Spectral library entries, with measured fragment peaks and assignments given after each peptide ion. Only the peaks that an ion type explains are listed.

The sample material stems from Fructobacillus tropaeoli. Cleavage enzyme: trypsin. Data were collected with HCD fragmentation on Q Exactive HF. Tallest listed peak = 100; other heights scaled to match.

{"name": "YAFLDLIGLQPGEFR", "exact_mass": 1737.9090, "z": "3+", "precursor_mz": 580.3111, "mz": [70.066, 84.045, 86.097, 101.071, 120.081, 136.076, 143.117, 158.092, 171.113, 175.118, 201.123, 207.112, 229.118, 235.106, 284.123, 284.196, 299.171, 322.187, 342.200, 376.186, 382.175, 508.254, 605.303, 723.366, 733.360], "RelativeIntensity": [14, 15, 100, 19, 14, 10, 12, 3, 9, 6, 5, 7, 5, 5, 3, 3, 3, 11, 2, 7, 3, 5, 31, 3, 3], "ion": ["immonium P", "immonium E-18", "immonium L/I", "immonium Q", "immonium F", "immonium Y", "internal IG-28", "y1-17", "internal IG", "y1", "internal LD-28", "a2", "internal LD", "b2", "internal PGE", "internal LIG", "internal GLQ", "y2", "internal LDL", "internal FLD", "b3", "y4", "y5", "b6", "y6"]}
Conf.: 99%

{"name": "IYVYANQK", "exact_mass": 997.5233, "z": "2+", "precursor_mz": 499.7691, "mz": [72.081, 84.045, 84.081, 86.097, 87.056, 101.071, 101.108, 129.102, 130.087, 136.076, 147.113, 186.088, 235.108, 235.144, 243.109, 249.159, 257.159, 258.144, 263.139, 275.170, 277.154, 314.144, 334.174, 349.150, 372.187, 376.222, 389.213, 426.198, 443.223, 448.219, 460.249, 477.206, 606.290, 623.314, 705.359, 722.385], "RelativeIntensity": [18, 6, 22, 100, 5, 5, 2, 20, 6, 75, 8, 2, 1, 11, 5, 57, 5, 11, 7, 7, 26, 1, 3, 3, 6, 1, 9, 3, 3, 2, 13, 2, 2, 16, 2, 11], "ion": ["immonium V", "immonium Q-17", "immonium K-17", "immonium L/I", "immonium N", "immonium Q", "immonium K", "y1-18", "y1-17", "immonium Y", "y1", "internal AN", "internal YA", "internal YV-28", "internal NQ", "a2", "y2-18", "y2-17", "internal YV", "y2", "b2", "internal ANQ", "internal VYA", "internal YAN", "y3-17", "b3", "y3", "internal YVY", "y7^2", "internal VYAN", "y4", "internal YANQ", "y5-17", "y5", "y6-17", "y6"]}
Conf.: 99%

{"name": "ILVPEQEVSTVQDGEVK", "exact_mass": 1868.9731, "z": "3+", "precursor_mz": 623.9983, "mz": [60.045, 70.066, 72.081, 74.061, 84.045, 84.081, 86.097, 101.071, 102.055, 129.102, 130.086, 147.113, 159.076, 173.128, 183.113, 187.071, 189.086, 199.108, 199.180, 201.123, 227.103, 227.175, 228.133, 229.117, 240.098, 246.181, 258.108, 302.099, 326.243, 339.166, 355.160, 357.174, 401.166, 430.157, 432.245, 484.203, 547.269, 552.335, 583.270, 658.304, 675.329, 774.390], "RelativeIntensity": [2, 14, 96, 8, 11, 5, 100, 10, 14, 6, 4, 10, 2, 6, 4, 4, 2, 4, 39, 6, 13, 61, 2, 5, 3, 11, 10, 2, 8, 2, 14, 3, 2, 3, 12, 17, 8, 2, 9, 6, 11, 3], "ion": ["immonium S", "immonium P", "immonium V", "y1^2", "immonium E-18", "immonium K-17", "immonium L/I", "immonium Q", "immonium E", "y1-18", "y1-17", "y1", "internal GE-28", "internal TV-28", "internal TV-18", "internal GE", "internal ST", "internal PE-28", "a2", "internal TV", "internal PE", "b2", "internal VQ", "internal EV", "internal EQ-18", "y2", "internal EQ", "internal DGE", "b3", "internal QEV-18", "internal PEQ", "internal QEV", "internal DGEV", "internal QDGE", "y4", "internal PEQE", "y5", "b5", "internal PEQEV", "y6-17", "y6", "y7"]}
Conf.: 99%

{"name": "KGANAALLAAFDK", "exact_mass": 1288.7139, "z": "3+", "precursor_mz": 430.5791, "mz": [74.061, 84.081, 86.097, 87.056, 88.039, 101.071, 115.087, 120.081, 129.066, 129.102, 130.086, 143.082, 147.113, 157.134, 158.092, 185.128, 186.087, 191.118, 199.180, 219.113, 227.174, 243.107, 244.130, 256.165, 257.123, 262.139, 263.103, 298.211, 314.148, 334.140, 354.179, 369.249, 370.209, 371.205, 391.197, 405.175, 409.208, 424.225, 425.215, 442.240, 480.245, 485.284, 496.251, 513.278, 551.282, 598.370, 626.361, 664.365], "RelativeIntensity": [2, 15, 100, 7, 2, 20, 4, 11, 8, 13, 4, 4, 10, 6, 5, 6, 6, 2, 4, 1, 2, 2, 3, 4, 5, 9, 3, 2, 2, 2, 2, 1, 1, 2, 1, 2, 8, 1, 4, 9, 8, 1, 2, 9, 10, 1, 7, 4], "ion": ["y1^2", "immonium K-17", "immonium L/I", "immonium N", "immonium D", "internal GA-28", "internal AA-28", "b3-18^2", "internal GA", "y1-18", "y1-17", "internal AA", "y1", "internal AL-28", "internal AN-28", "internal AL", "internal AN", "internal AF-28", "internal LL-28", "internal AF", "internal LL", "internal GAN", "y2-18", "internal AAL", "internal ANA", "y2", "internal FD", "internal ALL", "internal GANA", "internal AFD", "b4-17", "internal AALL", "internal NAAL", "b4", "y3-18", "internal AAFD", "y3", "b5-18", "b5-17", "b5", "y4", "a6", "b6-17", "b6", "y5", "a7", "b7", "y6"]}
Conf.: 99%

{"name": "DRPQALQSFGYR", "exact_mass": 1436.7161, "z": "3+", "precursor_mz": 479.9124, "mz": [60.045, 70.066, 84.045, 86.097, 101.071, 112.087, 120.081, 136.076, 157.134, 158.092, 175.119, 185.128, 193.097, 221.092, 226.119, 242.150, 249.128, 255.108, 272.135, 284.644, 292.130, 321.156, 338.182, 370.180, 378.175, 395.203, 453.256, 497.247, 525.245, 540.288, 542.271, 568.284, 629.303, 653.373, 681.366, 739.356, 740.337, 757.364, 809.425], "RelativeIntensity": [3, 10, 23, 100, 17, 2, 17, 7, 1, 5, 12, 1, 2, 1, 3, 2, 2, 3, 4, 1, 2, 2, 2, 1, 3, 16, 1, 10, 1, 13, 8, 31, 18, 4, 6, 2, 3, 5, 1], "ion": ["immonium S", "immonium P", "immonium Q-17", "immonium L/I", "immonium Q", "immonium R-17", "immonium F", "immonium Y", "internal AL-28", "y1-17", "y1", "internal AL", "internal GY-28", "internal GY", "internal PQ", "internal LQ", "b4^2", "b2-17", "b2", "b5^2", "internal SFG", "y2-17", "y2", "y6-18^2", "y3-17", "y3", "internal RPQA", "b4", "y4-17", "a5", "y4", "b5", "y5", "a6", "b6", "y6-18", "y6-17", "y6", "b7"]}
Conf.: 99%

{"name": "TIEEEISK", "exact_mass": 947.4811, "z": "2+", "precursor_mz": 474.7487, "mz": [74.061, 84.045, 84.081, 86.097, 102.056, 129.103, 130.087, 147.113, 187.144, 197.129, 201.124, 215.139, 216.135, 234.145, 241.081, 243.135, 259.093, 347.230, 370.125, 388.135, 501.218, 605.315, 716.344, 734.355], "RelativeIntensity": [10, 7, 8, 52, 5, 12, 4, 10, 100, 2, 2, 11, 2, 12, 3, 2, 3, 5, 4, 9, 1, 3, 2, 9], "ion": ["a1", "immonium E-18", "immonium K-17", "immonium L/I", "immonium E", "y1-18", "y1-17", "y1", "a2", "b2-18", "internal IS", "b2", "y2-18", "y2", "internal EE-18", "internal IE", "internal EE", "y3", "internal EEE-18", "internal EEE", "internal IEEE", "y5", "y6-18", "y6"]}
Conf.: 99%